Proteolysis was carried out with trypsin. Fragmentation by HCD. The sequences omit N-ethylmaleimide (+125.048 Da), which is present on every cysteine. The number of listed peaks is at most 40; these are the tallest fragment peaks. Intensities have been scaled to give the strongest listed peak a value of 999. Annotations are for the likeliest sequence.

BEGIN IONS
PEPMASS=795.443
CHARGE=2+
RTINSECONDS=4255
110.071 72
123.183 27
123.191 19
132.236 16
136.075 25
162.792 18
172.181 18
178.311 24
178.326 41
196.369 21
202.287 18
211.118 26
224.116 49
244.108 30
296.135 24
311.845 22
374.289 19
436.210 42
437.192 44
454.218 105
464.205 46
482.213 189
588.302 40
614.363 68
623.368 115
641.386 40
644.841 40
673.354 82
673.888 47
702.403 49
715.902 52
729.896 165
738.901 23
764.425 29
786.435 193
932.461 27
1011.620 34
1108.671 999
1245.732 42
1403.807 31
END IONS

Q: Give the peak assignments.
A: 1108.671 (y10); 786.435 (p-H2O++); 482.213 (b4); 729.896 (b13++); 623.368 (y11++); 454.218 (a4); 673.354 (b12++); 110.071 (imm H); 614.363 (y11-H2O++); 702.403 (y13++); 673.888 (y12++); 464.205 (b4-H2O); 1245.732 (y11); 644.841 (b11++); 641.386 (y6); 588.302 (b10++); 1011.620 (y9); 1403.807 (y13); 244.108 (b2); 296.135 (GTH internal)

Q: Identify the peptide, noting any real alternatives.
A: WGTHPTLRPEIGLL
Certainty: 99%

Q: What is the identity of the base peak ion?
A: Assignment for m/z 1108.671: y10, i.e. the last 10 residues (PTLRPEIGLL), charge 1+.

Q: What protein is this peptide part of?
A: 3-isopropylmalate dehydrogenase (Rt10032_c18g6002, A0A511KPX7, Rhodotorula toruloides), residues 81 to 94 (shared; other genes: 2).